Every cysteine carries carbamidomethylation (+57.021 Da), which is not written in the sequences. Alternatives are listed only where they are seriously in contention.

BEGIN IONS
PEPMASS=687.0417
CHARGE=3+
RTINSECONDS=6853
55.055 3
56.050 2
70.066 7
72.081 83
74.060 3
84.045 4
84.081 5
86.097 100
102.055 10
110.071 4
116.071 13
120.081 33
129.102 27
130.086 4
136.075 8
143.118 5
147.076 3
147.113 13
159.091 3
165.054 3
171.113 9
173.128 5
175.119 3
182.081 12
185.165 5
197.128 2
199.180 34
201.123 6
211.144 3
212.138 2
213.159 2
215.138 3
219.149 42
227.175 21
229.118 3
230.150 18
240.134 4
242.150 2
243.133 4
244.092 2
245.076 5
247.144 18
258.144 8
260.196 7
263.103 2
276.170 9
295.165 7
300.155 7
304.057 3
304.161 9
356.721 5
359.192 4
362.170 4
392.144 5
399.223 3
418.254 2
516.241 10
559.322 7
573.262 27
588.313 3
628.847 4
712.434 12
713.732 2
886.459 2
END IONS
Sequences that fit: {"IIFEDKTAVGVTVIGPDER": "high"}
Mods: none
Chemical formula: C92H151N23O30
Calculated mass: 2058.0997 Da
Precursor mass error: +1.7 ppm
Observed mass: 2058.103 Da
Order taken from the database: F3-V11, T12-I14, P16-D17
Peaks accounted for:
175.119,y1
304.161,y2
516.241,y4
573.262,y5
886.459,y8
227.175,b2
628.847,b12-H2O^2
199.180,a2
143.118,internal AV-CO
171.113,internal AV
173.128,internal VT-CO
185.165,internal VI-CO
201.123,internal VT
212.138,internal KT-H2O
213.159,internal VI
230.150,internal KT
240.134,internal GVT-H2O
245.076,internal ED
258.144,internal GVT
392.144,internal FED
70.066,P immonium
72.081,V immonium
74.060,T immonium
84.045,E-H2O immonium
84.081,K-NH3 immonium
86.097,L/I immonium
102.055,E immonium
120.081,F immonium

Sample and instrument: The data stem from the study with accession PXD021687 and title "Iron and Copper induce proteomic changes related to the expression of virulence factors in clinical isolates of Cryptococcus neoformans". Derived from Cryptococcus neoformans VNI. Sample conditions: strain: clinical isolate 2807 (VNI); material: cytoplasmic protein extract of yeast cells; medium: minimal medium. The proteins underwent trypsin digestion. Measurements were performed with Q Exactive HF as the instrument.